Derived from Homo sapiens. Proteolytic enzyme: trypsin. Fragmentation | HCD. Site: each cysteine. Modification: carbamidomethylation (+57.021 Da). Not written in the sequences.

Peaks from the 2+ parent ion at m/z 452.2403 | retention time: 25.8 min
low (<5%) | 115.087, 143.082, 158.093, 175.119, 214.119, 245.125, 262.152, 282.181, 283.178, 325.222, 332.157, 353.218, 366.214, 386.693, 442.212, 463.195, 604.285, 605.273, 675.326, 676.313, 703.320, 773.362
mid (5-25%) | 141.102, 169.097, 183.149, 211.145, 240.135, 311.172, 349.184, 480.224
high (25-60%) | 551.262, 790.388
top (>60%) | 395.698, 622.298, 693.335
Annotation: {"175.119": "y1 +R", "262.152": "y2 +S", "349.184": "y3 +S", "480.224": "y4 +M", "551.262": "y5 +A", "622.298": "y6 +A", "693.335": "y7 +A", "790.388": "y8 +P", "395.698": "y8(2+)", "211.145": "b2 +LP", "282.181": "b3 +A", "353.218": "b4 +A", "158.093": "y1-NH3", "245.125": "y2-NH3", "332.157": "y3-NH3", "463.195": "y4-NH3", "604.285": "y6-H2O", "605.273": "y6-NH3", "675.326": "y7-H2O", "676.313": "y7-NH3", "773.362": "y8-NH3", "386.693": "y8-H2O(2+)", "183.149": "a2", "325.222": "a4", "115.087": "internal AA-CO", "141.102": "internal PA-CO", "143.082": "internal AA", "169.097": "internal PA", "214.119": "internal AAA", "240.135": "internal PAA", "311.172": "internal PAAA", "442.212": "internal PAAAM"}
Peptide: LPAAAMSSR (almost certain)
Mods: none
Molecular formula: C37H66N12O12S
Mass error: +1.8 ppm
Intensity explained: 99%
Protein: Protocadherin alpha-C1 (PCDHAC1, Q9H158)
Location: 45-53
Species: Homo sapiens
Precursor neutral mass: 902.466 Da